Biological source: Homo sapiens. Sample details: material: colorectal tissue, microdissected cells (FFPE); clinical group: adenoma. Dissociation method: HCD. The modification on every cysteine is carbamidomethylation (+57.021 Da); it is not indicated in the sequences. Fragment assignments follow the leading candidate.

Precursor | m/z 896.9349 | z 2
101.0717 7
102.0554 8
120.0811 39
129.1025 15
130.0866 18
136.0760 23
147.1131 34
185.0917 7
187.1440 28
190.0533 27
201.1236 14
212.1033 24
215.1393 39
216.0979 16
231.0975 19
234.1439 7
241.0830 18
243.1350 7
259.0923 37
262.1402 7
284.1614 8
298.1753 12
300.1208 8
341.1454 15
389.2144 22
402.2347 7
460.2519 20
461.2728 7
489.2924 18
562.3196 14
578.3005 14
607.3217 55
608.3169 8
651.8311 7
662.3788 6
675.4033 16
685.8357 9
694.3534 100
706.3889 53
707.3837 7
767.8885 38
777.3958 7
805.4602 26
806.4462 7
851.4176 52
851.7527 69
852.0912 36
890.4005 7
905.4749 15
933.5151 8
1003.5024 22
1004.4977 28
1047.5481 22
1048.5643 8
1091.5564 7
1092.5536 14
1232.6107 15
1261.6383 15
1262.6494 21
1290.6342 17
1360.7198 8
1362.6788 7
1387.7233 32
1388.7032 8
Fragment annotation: y3 389.2144; y4 460.2519; y5 607.3217; y6 706.3889; y7 805.4602; y8 933.5151; y9 1047.5481; y11 1290.6342; y12(2+) 694.3534; y13(2+) 767.8885; b2 259.0923; y12-17(2+) 685.8357; b2-18 241.0830; a1 102.0554; a2 231.0975; int. PN 212.1033; int. PNE 341.1454; imm Q 101.0717; imm F 120.0811
Match: EEFPNENQVVFARVD
Assignment confidence: 99%
Modified residues: none | Chemical formula: C79H117N21O27 | Monoisotopic mass: 1791.8428 Da | Error: +7.0 ppm | Matched intensity: 42% | Backbone bonds with an ion: 10 of 14 | Precursor neutral mass: 1791.855 Da | Order taken from the database: N5-E6, R13-D15